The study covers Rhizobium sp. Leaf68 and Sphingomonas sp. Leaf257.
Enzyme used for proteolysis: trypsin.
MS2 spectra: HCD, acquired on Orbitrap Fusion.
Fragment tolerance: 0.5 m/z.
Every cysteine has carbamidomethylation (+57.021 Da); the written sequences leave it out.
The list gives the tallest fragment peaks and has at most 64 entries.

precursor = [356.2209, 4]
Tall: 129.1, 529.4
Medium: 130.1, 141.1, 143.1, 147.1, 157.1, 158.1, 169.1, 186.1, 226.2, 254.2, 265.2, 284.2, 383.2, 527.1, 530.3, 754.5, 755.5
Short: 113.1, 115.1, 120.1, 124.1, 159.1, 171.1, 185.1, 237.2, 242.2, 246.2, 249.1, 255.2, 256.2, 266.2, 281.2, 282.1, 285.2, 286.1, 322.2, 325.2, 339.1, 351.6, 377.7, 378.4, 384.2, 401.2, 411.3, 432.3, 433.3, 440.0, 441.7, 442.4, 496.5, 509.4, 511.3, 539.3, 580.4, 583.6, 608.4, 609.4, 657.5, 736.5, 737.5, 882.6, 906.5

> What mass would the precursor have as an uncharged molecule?
1420.854 Da, i.e. (m/z − 1.00728) × 4.

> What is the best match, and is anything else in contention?
#1 ANALGLKPKPWVK (firm, 99%)

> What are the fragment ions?
129.1 is y1-H2O; 147.1 is y1; 169.1 is b2-NH3; 186.1 is b2; 246.2 is y2; 265.2 is y4^2; 377.7 is y6^2; 383.2 is b8^2; 432.3 is y3; 511.3 is y4-H2O; 527.1 is y9^2; 529.4 is y4; 530.3 is y4 M+1; 583.6 is y10^2; 657.5 is y5; 754.5 is y6; 755.5 is y6 M+1; 882.6 is y7

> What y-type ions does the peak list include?
y1, y2, y3, y4, y5, y6, y7, y9 and y10.

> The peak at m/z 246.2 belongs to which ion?
That's y2 at m/z 246.2, in other words the last 2 residues (VK), charge 1+.

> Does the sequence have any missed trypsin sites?
Count: 0.